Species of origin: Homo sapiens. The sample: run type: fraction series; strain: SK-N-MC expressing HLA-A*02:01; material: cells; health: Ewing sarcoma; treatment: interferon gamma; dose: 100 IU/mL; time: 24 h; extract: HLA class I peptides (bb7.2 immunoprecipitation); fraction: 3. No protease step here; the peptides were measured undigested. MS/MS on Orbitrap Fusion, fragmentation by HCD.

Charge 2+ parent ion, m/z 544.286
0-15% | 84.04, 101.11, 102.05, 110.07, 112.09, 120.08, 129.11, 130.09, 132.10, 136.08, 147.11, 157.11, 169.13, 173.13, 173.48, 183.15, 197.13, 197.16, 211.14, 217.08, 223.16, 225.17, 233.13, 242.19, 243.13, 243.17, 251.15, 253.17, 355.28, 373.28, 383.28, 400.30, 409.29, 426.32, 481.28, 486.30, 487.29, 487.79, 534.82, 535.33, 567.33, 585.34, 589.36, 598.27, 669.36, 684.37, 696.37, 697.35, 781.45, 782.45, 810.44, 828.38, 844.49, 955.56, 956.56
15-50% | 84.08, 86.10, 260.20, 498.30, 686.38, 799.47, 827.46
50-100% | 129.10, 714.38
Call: HLSEMVMKL
Confidence: likely, 75%
Lower-ranked matches: NGPPHSHTLK (long shot, 15%)
Different peptides fit this precursor.
Peak labels for the leading candidate: {"E-H2O immonium": 84.04, "K-NH3 immonium": 84.08, "L/I immonium": 86.10, "K immonium": 101.11, "E immonium": 102.05, "H immonium": 110.07, "y1": 132.10, "a2": 223.16, "y2-H2O": 242.19, "y2-NH3": 243.17, "b2": 251.15, "y2": 260.20, "b5": 598.27, "b7": 828.38}
Likely co-fragmented peptide: RLLDSEIKI [z=2] - y3 373.28, b3 383.28, b4 498.30, b5 585.34, y5 589.36, b6 714.38, b7 827.46, b8 955.56